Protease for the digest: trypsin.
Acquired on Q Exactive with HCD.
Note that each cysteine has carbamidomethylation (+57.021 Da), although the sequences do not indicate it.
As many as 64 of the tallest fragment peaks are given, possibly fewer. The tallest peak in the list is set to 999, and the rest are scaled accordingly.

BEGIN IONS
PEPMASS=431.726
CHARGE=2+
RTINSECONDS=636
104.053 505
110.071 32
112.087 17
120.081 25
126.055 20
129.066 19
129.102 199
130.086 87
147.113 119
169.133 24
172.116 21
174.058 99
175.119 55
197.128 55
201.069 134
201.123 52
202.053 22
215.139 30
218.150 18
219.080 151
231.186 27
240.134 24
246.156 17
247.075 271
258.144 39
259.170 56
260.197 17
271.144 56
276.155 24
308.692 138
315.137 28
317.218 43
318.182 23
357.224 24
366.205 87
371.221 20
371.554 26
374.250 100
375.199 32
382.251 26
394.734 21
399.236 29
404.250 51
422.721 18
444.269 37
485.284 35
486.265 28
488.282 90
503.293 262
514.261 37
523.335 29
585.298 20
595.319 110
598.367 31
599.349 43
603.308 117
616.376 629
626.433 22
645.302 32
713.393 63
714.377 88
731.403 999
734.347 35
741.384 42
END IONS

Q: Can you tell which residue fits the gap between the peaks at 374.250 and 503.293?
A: The residue mass of glutamate (E) is 129.043, which matches the gap of 129.043.

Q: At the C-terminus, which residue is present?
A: The residue is lysine (K).

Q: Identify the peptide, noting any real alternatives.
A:
1. MDLERAK (0.99)

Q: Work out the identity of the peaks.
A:
immonium M: 104.053
immonium R-NH3: 112.087
y_1-H2O+: 129.102
y_1-NH3+: 130.086
y_1+: 147.113
y_2-NH3+: 201.123
y_2+: 218.150
a_2+: 219.080
b_2+: 247.075
y_5++: 308.692
y_3-NH3+: 357.224
y_6++: 366.205
y_3+: 374.250
internal-LER: 399.236
parent-H2O++: 422.721
y_4-H2O+: 485.284
y_4-NH3+: 486.265
y_4+: 503.293
internal-DLER: 514.261
y_5-H2O+: 598.367
y_5-NH3+: 599.349
y_5+: 616.376
b_5+: 645.302
y_6-H2O+: 713.393
y_6-NH3+: 714.377
y_6+: 731.403